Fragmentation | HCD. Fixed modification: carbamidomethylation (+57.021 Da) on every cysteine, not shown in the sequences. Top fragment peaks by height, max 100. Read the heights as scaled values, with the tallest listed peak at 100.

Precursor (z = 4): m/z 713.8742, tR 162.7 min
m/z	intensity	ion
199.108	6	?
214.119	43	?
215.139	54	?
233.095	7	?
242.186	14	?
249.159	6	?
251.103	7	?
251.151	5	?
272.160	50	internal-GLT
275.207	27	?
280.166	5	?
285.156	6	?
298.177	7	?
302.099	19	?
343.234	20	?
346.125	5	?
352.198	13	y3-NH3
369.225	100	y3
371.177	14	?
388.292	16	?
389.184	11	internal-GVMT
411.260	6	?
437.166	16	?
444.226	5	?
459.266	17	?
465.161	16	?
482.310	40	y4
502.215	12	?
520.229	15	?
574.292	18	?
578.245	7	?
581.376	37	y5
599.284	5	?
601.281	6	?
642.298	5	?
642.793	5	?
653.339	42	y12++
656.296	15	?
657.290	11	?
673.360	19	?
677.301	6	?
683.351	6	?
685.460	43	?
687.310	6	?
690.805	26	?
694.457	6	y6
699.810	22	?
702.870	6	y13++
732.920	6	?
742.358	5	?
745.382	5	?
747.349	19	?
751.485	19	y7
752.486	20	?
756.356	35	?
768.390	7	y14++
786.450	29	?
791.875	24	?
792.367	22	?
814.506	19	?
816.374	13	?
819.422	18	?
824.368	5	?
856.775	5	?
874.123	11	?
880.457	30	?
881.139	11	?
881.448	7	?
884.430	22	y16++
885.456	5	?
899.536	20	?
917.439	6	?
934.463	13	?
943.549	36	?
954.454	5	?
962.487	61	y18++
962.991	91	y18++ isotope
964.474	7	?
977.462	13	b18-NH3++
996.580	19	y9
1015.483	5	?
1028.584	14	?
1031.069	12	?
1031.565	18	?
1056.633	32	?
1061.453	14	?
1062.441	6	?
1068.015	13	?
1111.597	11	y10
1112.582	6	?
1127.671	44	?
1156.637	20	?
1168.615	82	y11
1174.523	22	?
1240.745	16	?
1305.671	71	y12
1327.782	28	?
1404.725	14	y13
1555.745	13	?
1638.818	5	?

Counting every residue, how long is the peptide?
Number of residues: 26.

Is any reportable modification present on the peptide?
No, none.

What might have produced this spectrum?
  WGLTTRTIGVMTMVHGDNMGLVLPPR [99%]

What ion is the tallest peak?
m/z 369.225, ion y3, the last 3 residues (PPR), charge 1+.

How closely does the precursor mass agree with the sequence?
Calc. m/z 713.8738, error +0.6 ppm.

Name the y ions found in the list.
y3, y4, y5, y6, y7, y9, y10, y11, y12, y13, y14, y16 and y18.

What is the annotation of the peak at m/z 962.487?
The peak at m/z 962.487 is the ion y18++, which here means the last 18 residues (GVMTMVHGDNMGLVLPPR), charge 2+.